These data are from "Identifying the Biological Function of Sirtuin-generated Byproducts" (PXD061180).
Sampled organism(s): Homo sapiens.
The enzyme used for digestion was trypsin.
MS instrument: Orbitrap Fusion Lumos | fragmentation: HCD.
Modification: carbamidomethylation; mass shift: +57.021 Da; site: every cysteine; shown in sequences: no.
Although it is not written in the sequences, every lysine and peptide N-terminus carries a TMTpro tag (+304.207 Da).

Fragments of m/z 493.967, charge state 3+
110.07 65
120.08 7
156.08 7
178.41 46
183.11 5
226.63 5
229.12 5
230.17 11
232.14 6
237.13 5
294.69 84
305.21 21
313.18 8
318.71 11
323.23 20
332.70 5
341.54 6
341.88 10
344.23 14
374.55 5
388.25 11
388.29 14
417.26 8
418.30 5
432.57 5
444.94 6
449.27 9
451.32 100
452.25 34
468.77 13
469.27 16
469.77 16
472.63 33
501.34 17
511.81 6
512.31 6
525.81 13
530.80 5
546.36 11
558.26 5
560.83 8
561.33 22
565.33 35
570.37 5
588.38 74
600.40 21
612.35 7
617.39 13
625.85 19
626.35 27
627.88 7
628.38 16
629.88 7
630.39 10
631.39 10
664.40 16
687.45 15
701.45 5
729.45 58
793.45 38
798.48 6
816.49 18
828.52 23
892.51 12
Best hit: M[Oxidation]LVEVHK
Posterior probability: 99%
Modifications: oxidation on M1
Theoretical neutral mass: 1478.8776 Da
Matched intensity: 62%
Bond coverage: 6 of 6
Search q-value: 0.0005
Protein: Carboxypeptidase D (CPD, O75976)
Species: Homo sapiens
Precursor neutral mass: 1478.879 Da
Residues whose order the peaks leave open: none
Fragment ions: {"451.32": "y1 +K", "588.38": "y2 +H", "294.69": "y2^2+", "687.45": "y3 +V", "344.23": "y3^2+", "816.49": "y4 +E", "452.25": "b1 +M[Oxidation]", "565.33": "b2 +L", "664.40": "b3 +V", "793.45": "b4 +E", "892.51": "b5 +V", "570.37": "y2-H2O", "798.48": "y4-H2O", "449.27": "y5-H2O^2+", "501.34": "b2-CH4SO", "600.40": "b3-CH4SO", "729.45": "b4-CH4SO", "828.52": "b5-CH4SO", "472.63": "p-CH4SO^3+", "229.12": "internal VE", "237.13": "internal VH", "110.07": "H immonium", "305.21": "whole tag"}